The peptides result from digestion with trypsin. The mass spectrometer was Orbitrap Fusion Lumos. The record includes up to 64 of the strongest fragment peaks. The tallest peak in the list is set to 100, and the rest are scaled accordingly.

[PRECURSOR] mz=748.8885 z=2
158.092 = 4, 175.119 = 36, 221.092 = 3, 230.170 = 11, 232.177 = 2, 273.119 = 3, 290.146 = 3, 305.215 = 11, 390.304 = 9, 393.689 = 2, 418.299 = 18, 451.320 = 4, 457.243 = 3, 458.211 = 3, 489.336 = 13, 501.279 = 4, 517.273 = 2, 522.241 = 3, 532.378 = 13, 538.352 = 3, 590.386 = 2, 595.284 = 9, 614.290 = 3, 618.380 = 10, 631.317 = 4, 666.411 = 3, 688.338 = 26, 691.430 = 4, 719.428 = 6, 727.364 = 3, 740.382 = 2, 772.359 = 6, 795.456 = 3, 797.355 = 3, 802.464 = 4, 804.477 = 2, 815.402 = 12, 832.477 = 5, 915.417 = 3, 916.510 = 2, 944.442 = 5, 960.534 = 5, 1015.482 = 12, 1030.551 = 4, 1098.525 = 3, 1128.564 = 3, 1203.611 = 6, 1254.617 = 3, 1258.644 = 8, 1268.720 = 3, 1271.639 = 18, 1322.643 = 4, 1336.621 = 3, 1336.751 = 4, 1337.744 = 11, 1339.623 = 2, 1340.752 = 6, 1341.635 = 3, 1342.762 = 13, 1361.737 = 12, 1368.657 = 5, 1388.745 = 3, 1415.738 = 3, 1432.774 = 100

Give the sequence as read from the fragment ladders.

A precursor at m/z 748.8885 with charge 2+ means a neutral mass of 1495.762 Da.

y ions, from the C-terminus, starting at water plus a proton (19.018):
y1 175.119: +156.101 = R
y2 290.146: +115.027 = D
y4 517.273: +227.127 = a gap that fits A + R, or L/I + N, or Q + V (order open)
y5 631.317: +114.044 = N
From: last y ion; to: whole peptide (MH+); difference: 865.45 = a gap, left open

b series, read from the N-terminus, beginning at a proton (1.007):
b1 418.299: +417.292 = L/I with the terminal +304.21
b2 489.336: +71.037 = A
b3 618.380: +129.044 = E
b4 719.428: +101.048 = T

Joining the ladders at b 719.428 and y 631.317: 147.03 = M(+15.99)

These steps get as far as [+304.2071]-LAETM[+15.9949]N<gap 227.127>DR, leaving the gaps open. L is written for L/I.

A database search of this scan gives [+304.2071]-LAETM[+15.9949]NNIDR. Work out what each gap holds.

NI weighs 227.127, for the gap of 227.127.
The whole peptide comes to 1495.763 Da, against 1495.762 measured.

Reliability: 99%
Interpreted peaks:
175.119,y1
290.146,y2
517.273,y4
631.317,y5
418.299,b1
489.336,b2
618.380,b3
719.428,b4
158.092,y1-NH3
273.119,y2-NH3
614.290,y5-NH3
815.402,y7-CH4SO
944.442,y8-CH4SO
1015.482,y9-CH4SO
802.464,b5-CH4SO
916.510,b6-CH4SO
1030.551,b7-CH4SO
390.304,a1
590.386,a3
691.430,a4
740.382,precursor-NH3^2
305.215,intact tag